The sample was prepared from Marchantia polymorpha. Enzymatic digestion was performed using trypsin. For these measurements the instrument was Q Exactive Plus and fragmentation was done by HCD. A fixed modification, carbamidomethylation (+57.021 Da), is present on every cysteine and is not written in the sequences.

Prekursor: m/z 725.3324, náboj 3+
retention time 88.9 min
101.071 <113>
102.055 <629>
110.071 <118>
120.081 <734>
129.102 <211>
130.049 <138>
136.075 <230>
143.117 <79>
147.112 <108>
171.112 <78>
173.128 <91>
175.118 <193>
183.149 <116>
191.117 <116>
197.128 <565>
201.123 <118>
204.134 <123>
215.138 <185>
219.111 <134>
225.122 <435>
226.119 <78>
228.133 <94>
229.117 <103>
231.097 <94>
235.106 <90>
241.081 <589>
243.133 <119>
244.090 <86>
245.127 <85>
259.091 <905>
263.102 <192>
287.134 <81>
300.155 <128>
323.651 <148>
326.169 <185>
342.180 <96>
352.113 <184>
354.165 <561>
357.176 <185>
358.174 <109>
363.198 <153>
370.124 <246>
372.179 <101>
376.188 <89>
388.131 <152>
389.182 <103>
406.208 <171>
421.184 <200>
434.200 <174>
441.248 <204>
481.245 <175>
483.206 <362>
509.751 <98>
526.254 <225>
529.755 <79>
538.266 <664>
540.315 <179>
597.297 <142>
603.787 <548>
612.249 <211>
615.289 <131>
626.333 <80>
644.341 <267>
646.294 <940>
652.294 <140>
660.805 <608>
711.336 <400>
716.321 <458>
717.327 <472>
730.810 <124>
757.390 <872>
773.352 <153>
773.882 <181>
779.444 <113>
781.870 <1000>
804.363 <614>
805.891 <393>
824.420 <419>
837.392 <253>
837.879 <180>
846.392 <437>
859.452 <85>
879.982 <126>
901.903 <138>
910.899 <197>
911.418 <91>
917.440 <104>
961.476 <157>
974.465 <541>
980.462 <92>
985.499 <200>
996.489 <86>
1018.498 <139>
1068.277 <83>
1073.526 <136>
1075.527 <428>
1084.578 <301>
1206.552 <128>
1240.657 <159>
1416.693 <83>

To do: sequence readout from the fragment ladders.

In neutral form, the 3+ precursor at m/z 725.3324 has a mass of 2172.975 Da.

From the C-terminus, the y series, with water plus one proton (19.018) as its origin:
y1 175.118: +156.100 = R
y3 363.198: +188.080 = tentatively G + M, or S + T, order unknown
y4 526.254: +163.056 = Y
y5 597.297: +71.043 = A
y6 711.336: +114.039 = N
y7 824.420: +113.084 = L/I
y8 961.476: +137.056 = H
y9 1018.498: +57.022 = G
y10 1075.527: +57.029 = G
y11 1206.552: +131.025 = M
Remainder from the last y ion to MH+: 967.43 = a stretch that the mass alone does not identify

b-ion ladder, read starting at the N-terminus, from a single proton (1.007):
b? 225.122: +224.115 = a stretch that the mass alone does not identify
b? 354.165: +129.043 = E
b? 483.206: +129.041 = E
b? 612.249: +129.043 = E

Between the cleavages of b 612.249 and y 1206.552, by the precursor mass: 356.19 = a stretch that the mass alone does not identify

Sequence with mass gaps: {224.115}EEE{356.19}MGGHLNAY{188.080}R. Each L may be isoleucine.

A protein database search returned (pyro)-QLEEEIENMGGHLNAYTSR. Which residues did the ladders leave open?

The gap of 224.115 is (pyro)-QL, calculated 224.116.
The gap of 356.19 is IEN, calculated 356.170.
The gap of 188.080 is TS, calculated 188.080.
Total: 2172.975 Da calculated, 2172.975 Da from the precursor.

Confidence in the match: almost certain, 99%
Labelled peaks: 101.071 immonium Q, 102.055 immonium E, 110.071 immonium H, 136.075 immonium Y, 175.118 y1, 197.128 a2, 215.138 internal-LE-CO, 225.122 b2, 228.133 internal-LN, 231.097 internal-EE-CO, 235.106 internal-AY, 241.081 internal-EE-H2O, 243.133 internal-LE, 244.090 internal-EN, 245.127 y2-NH3, 259.091 internal-EE, 326.169 a3, 354.165 b3, 357.176 internal-IEN, 363.198 y3, 370.124 internal-EEE-H2O, 388.131 internal-EEE, 481.245 y8^2+, 483.206 b4, 509.751 y9^2+, 526.254 y4, 529.755 y10-NH3^2+, 538.266 y10^2+, 597.297 y5, 603.787 y11^2+, 612.249 b5, 652.294 y12-NH3^2+, 660.805 y12^2+, 711.336 y6, 716.321 y13-H2O^2+, 773.352 y14-NH3^2+, 781.870 y14^2+, 824.420 y7, 837.392 y15-H2O^2+, 837.879 y15-NH3^2+, 846.392 y15^2+, 901.903 y16-H2O^2+, 910.899 y16^2+, 961.476 y8, 1018.498 y9, 1075.527 y10, 1206.552 y11